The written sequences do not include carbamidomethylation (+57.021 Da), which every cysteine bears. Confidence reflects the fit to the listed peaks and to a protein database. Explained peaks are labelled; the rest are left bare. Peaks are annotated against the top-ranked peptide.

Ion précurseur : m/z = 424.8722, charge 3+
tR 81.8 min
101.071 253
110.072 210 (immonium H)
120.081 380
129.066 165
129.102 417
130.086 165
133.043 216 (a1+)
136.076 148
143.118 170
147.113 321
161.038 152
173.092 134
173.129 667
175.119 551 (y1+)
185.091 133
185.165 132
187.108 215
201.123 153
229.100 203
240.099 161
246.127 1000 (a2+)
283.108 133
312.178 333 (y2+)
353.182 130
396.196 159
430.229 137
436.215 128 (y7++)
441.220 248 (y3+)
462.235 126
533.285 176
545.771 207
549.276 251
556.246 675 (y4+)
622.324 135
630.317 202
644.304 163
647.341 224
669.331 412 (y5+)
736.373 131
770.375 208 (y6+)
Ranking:
1) CIGATTLDEHR (0.99)
Chemical formula: C51H85N17O19S
Theoretical neutral mass: 1271.5928 Da
Intensity explained: 39%
Cleavages seen: 7 of 10
Neutral mass: 1271.595 Da
Stretches of unproven order: C1-A4

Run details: Sample conditions: organism: Synechococcus; treatment: cyanophage infection. Enzyme used for proteolysis: trypsin. Recorded with HCD fragmentation (instrument: Q Exactive).